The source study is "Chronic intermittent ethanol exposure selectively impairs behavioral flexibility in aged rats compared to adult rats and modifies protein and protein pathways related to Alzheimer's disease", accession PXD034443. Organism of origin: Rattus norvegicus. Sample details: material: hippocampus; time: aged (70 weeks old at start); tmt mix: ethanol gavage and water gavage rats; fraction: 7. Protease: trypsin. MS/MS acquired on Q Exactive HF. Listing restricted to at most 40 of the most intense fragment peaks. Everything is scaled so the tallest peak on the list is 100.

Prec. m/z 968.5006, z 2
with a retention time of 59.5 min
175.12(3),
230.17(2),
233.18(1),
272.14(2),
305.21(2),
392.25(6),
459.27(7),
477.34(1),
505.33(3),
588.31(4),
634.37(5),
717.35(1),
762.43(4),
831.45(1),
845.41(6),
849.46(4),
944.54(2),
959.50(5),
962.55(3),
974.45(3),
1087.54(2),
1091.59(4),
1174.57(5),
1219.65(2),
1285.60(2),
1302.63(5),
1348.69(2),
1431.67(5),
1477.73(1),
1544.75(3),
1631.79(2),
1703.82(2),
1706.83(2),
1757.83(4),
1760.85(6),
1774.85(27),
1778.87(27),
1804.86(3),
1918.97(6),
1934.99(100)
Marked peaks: y1 (175.12), y2-NH3 (272.14), whole tag (305.21), b1 (392.25), y4 (459.27), a2 (477.34), b2 (505.33), y5 (588.31), b3 (634.37), y6 (717.35), b4 (762.43), b5-H2O (831.45), y7 (845.41), b5 (849.46), b6-H2O (944.54), parent-H2O^2+ (959.50), b6 (962.55), y8 (974.45), y9 (1087.54), b7 (1091.59), y10 (1174.57), b8 (1219.65), y11-NH3 (1285.60), y11 (1302.63), b9 (1348.69), y12 (1431.67), b10 (1477.73), y13 (1544.75)
Plausible peptides:
#1 [+304.2071]-SIEQSIEQEEGLNR 99%
Mods: a TMTpro tag on the N-terminus
Chemical formula: C74[13C]7H135N21[15N]2O31
Theoretical neutral mass: 1934.9870 Da
Cleavages seen: 11 of 13
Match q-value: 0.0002
Protein match: Syntaxin-1A (Stx1a, P32851)
Residues: 95-108
Taxon: Rattus norvegicus
Precursor neutral mass: 1934.987 Da